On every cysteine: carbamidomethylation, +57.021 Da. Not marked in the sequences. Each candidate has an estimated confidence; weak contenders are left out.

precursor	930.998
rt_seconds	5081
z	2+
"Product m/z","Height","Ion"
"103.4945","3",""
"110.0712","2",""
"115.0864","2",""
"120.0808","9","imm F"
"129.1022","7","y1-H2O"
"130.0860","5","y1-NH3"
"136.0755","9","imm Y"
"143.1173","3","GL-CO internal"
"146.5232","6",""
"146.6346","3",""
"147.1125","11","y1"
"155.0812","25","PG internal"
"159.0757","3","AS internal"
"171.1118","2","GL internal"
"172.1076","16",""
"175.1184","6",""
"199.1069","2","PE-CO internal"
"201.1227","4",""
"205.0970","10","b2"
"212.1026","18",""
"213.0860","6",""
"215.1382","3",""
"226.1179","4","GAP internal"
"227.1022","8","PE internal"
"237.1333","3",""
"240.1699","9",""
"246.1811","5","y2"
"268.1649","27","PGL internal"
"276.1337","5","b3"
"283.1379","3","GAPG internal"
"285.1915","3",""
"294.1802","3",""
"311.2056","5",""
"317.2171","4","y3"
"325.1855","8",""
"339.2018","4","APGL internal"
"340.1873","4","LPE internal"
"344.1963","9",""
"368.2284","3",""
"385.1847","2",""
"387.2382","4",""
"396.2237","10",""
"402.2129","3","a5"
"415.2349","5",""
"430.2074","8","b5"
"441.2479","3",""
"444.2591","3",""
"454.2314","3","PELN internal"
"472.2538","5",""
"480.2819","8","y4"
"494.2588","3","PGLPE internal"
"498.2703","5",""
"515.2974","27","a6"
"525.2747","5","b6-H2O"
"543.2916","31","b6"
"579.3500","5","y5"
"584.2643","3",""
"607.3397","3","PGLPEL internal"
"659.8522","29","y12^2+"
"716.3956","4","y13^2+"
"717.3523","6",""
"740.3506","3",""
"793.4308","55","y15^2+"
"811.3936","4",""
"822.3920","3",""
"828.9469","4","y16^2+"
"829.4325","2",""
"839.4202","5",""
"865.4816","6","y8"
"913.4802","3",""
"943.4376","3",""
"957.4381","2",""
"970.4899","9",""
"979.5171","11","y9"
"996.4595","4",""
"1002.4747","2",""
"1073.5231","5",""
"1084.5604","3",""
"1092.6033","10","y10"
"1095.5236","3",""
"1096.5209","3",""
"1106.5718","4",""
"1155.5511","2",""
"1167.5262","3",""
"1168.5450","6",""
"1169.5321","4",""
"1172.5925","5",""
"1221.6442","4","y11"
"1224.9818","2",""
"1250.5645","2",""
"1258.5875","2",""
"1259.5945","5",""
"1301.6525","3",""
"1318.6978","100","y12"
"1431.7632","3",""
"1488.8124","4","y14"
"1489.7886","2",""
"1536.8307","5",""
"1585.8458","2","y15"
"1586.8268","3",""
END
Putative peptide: FGAPGLPELNASQVYAVK 0.99
Elemental formula: C86H133N21O25
Explained intensity: 65%
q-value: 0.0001
Measured neutral mass: 1859.981 Da
Stretches of unproven order: F1-G2, A11-Q13

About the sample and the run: The sample was prepared from Marchantia polymorpha. Experimental condition: run type: fraction series; material: thallus with rhizoids; pooled conditions: Tak-1, Tak-2, Mpfer-1, Mpmri-1; extract: strong cation exchange fractionation; fraction: SCX fraction 7. Protease: trypsin. Instrument and fragmentation method: Q Exactive Plus, HCD.